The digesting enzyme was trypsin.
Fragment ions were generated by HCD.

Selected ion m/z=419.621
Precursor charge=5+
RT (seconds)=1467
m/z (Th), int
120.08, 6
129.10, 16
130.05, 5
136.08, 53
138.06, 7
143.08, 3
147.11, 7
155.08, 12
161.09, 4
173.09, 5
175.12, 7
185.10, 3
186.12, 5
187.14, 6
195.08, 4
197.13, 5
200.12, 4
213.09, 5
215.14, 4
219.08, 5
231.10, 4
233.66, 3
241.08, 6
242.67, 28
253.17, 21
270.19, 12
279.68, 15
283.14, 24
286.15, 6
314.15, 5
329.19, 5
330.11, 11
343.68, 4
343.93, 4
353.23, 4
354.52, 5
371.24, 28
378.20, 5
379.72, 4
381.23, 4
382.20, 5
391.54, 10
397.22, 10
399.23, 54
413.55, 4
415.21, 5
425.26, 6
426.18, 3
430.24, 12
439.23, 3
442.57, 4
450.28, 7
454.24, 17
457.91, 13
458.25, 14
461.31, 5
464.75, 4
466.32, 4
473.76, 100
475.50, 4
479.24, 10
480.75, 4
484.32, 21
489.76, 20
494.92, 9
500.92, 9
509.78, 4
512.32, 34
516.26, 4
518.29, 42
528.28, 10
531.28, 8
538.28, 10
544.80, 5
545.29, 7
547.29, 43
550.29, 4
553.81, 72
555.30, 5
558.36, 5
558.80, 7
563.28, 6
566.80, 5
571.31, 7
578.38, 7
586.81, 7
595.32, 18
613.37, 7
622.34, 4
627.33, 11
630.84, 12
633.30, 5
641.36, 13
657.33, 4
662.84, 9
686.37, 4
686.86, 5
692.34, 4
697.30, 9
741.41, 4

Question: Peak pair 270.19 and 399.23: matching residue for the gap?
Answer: Taking the difference yields 129.04, in agreement with glutamate (E), residue mass 129.04.

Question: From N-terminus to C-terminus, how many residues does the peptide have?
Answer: Residue count: 17.

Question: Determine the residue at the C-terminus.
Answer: K, that is, lysine.

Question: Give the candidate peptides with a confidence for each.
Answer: IRELEEAM[Oxidation]AGERDKFRK (99%)

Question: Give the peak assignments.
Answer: y1 (147.11); y3 (450.28); y4 (578.38); y6 2+ (425.26); y8 2+ (518.29); y9 2+ (553.81); y10 2+ (627.33); y11 2+ (662.84); b2 (270.19); b3 (399.23); b3 2+ (200.12); b4 (512.32); b5 (641.36); y1-H2O (129.10); y8-NH3 2+ (509.78); y9-H2O 2+ (544.80); y9-NH3 2+ (545.29); y10-CH4SO 2+ (595.32); y11-CH4SO 2+ (630.84); b2-NH3 (253.17); b3-H2O (381.23); b12-H2O 2+ (692.34); a3 (371.24); a4 (484.32); a5 (613.37); int. RELE (528.28); Imm-F (120.08)